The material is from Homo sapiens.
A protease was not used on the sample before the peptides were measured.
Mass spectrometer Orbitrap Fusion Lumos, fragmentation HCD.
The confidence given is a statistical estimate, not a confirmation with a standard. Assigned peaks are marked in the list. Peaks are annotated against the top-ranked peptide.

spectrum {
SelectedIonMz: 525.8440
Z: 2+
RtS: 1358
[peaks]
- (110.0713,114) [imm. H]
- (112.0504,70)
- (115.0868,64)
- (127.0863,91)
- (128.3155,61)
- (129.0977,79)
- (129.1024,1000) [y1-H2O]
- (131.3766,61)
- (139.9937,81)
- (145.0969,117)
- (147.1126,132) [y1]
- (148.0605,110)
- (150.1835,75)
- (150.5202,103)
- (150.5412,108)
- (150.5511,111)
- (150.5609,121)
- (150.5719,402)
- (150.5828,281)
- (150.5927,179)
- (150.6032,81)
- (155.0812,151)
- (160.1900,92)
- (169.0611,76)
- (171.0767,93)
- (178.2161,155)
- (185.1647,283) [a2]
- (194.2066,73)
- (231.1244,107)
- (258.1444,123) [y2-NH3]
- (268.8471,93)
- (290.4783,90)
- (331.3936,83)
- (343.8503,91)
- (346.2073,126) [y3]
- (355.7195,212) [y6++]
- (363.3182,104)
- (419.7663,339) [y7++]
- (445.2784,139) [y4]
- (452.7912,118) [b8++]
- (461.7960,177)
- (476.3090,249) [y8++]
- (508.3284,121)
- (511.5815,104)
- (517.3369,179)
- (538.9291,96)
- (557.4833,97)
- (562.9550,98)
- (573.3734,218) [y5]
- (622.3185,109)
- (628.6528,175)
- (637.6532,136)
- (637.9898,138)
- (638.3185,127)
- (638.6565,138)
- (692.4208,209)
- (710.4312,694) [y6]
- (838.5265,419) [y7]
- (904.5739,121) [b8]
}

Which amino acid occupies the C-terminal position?
K, that is, lysine.

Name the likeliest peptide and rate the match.
VLKHKVAQK
Confidence: near certain, 99%
Runners-up: nothing close

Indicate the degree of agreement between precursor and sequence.
The deviation from the calculated m/z of 525.8428 is +2.4 ppm.